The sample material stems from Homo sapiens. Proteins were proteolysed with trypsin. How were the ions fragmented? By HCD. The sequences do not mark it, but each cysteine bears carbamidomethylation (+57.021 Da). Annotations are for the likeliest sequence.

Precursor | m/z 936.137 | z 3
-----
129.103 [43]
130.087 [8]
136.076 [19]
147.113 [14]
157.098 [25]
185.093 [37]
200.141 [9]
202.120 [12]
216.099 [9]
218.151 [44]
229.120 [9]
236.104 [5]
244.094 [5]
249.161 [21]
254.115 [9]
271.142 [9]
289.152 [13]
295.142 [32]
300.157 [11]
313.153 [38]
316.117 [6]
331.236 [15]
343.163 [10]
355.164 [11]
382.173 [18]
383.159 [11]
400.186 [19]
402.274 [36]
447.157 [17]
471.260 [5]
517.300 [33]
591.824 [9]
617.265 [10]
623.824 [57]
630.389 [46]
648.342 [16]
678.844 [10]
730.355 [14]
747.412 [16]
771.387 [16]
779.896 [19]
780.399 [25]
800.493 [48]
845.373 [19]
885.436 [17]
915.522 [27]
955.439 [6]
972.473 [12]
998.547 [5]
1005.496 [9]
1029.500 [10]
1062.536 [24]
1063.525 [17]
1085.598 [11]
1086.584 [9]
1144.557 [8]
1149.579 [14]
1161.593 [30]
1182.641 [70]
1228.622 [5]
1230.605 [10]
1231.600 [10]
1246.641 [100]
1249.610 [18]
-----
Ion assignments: y1 147.113, y2 218.151, y3 331.236, y4 402.274, y5 517.300, y6 630.389, y8 800.493, y9 915.522, y11 1149.579, y12 1246.641, y12^2 623.824, y15^2 779.896, y22^2 1144.557, b5 648.342, b6 747.412, b8 1005.496, b10 1161.593, y1-18 129.103, y1-17 130.087, y2-18 200.141, y12-64 1182.641, y12-18 1228.622, y12-64^2 591.824, y13-18^2 678.844, y15-17^2 771.387, b11-18 1230.605, b11-17 1231.600, a2 249.161, internal GV 157.098, internal SP 185.093, internal SQ 216.099, internal EV 229.120, internal NE 244.094, internal PSQ-18 295.142, internal LDA 300.157, internal PSQ 313.153, internal EEG 316.117, internal NEV 343.163, internal SPSQ 400.186, internal PSM[Oxidation]D 447.157, internal KNEV 471.260, internal PSM[Oxidation]DGI 617.265, Y immonium 136.076, y15^2 13C 780.399
What it could be:
* YLKNEVEEGVSPSQPSM[Oxidation]DGILDAIAK [0.99]
Mods: oxidation on M17
Molecular formula: C121H196N30O44S
Calculated mass: 2805.3742 Da
Share of listed intensity explained: 80%
From protein: Exocyst complex component 3 (EXOC3, O60645)
Species: Homo sapiens
Residues the ladder does not order: Y1-N4, G9-V10, P12-Q14, S16-M17, G19-I20